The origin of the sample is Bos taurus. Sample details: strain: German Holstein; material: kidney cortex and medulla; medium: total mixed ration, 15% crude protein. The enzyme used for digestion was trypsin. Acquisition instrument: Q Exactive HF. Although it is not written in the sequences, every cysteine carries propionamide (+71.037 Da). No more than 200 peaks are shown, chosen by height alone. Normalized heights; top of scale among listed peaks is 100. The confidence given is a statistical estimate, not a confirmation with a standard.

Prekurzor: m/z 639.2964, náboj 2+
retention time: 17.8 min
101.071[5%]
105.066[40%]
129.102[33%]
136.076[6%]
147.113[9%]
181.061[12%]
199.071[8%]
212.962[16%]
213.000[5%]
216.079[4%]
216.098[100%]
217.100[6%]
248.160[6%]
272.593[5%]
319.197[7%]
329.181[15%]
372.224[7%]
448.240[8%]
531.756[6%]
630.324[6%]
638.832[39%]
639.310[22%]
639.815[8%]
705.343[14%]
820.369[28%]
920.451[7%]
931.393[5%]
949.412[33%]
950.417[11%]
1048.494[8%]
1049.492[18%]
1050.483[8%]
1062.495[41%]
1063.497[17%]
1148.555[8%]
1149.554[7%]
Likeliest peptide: SQLEDQEEATK, probability 0.99
PTMs: none | Formula: C51H84N14O24 | Precursor error: -0.0 ppm | Share of listed intensity explained: 61% | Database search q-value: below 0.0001 | Protein: Calcium-independent phospholipase A2-gamma (PNPLA8, A0AAA9RYE9) | Position in protein: 326-336
Fragment matches: 147.113 y1; 248.160 y2; 319.197 y3; 448.240 y4; 705.343 y6; 820.369 y7; 949.412 y8; 1062.495 y9; 531.756 y9(2+); 216.098 b2; 329.181 b3; 129.102 y1-18; 931.393 y8-18; 199.071 b2-17; 101.071 Imm-Q; 217.100 b2+i; 950.417 y8+i; 1063.497 y9+i